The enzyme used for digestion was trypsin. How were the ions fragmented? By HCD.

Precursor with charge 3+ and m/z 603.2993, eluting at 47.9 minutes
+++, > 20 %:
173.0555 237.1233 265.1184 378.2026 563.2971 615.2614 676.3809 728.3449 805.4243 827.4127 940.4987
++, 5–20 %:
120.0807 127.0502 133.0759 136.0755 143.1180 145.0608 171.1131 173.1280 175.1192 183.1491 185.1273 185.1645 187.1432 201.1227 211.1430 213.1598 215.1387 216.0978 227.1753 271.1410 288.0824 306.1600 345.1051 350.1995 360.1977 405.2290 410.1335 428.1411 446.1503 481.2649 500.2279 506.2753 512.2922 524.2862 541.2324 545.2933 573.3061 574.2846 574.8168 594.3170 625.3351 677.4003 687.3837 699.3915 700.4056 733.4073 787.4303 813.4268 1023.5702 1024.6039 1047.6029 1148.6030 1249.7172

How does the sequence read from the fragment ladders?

With m/z 603.2993 and charge 3+, the precursor has a neutral mass of 1806.876 Da.

y series, read from the C-terminus, beginning at water plus a proton (19.018):
y1 175.1192: +156.1014 = R
y2 306.1600: +131.0408 = M
y3 405.2290: +99.0690 = V
y4 506.2753: +101.0463 = T
y5 563.2971: +57.0218 = G
y6 676.3809: +113.0838 = L/I
y7 805.4243: +129.0434 = E
y ion 1148.6030: +343.1787 = an open gap
What is left from the last y ion to MH+: 659.28 = an open gap

b ions, from the N-terminus, starting at a proton (1.007):
b2 173.0555: +172.0482 = a gap consistent with D + G
b3 288.0824: +115.0269 = D
b4 345.1051: +57.0227 = G
b5 446.1503: +101.0452 = T

Across the two ladders, b 446.1503 to the complement of y 1148.6030: 214.14 = a gap consistent with L/I + T

Putting the steps together: {172.0482}DGT{214.14}{343.1787}ELGTVMR. This is not a full sequence. I and L are not distinguished.

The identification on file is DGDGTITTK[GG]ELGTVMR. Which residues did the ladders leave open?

172.0482 = DG (calculated 172.048)
214.14 = IT (calculated 214.132)
343.1787 = TK[GG] (calculated 343.186)
Peptide mass: 1806.878 Da (calculated).

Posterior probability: 99%
Peak annotations: 145.0608: a2, 173.0555: b2, 175.1192: y1, 288.0824: b3, 306.1600: y2, 345.1051: b4, 405.2290: y3, 428.1411: b5-H2O, 446.1503: b5, 506.2753: y4, 524.2862: y8²⁺, 541.2324: b6-H2O, 545.2933: y5-H2O, 563.2971: y5, 574.2846: TTK[GG]E internal, 625.3351: y10²⁺, 676.3809: y6, 805.4243: y7, 1148.6030: y9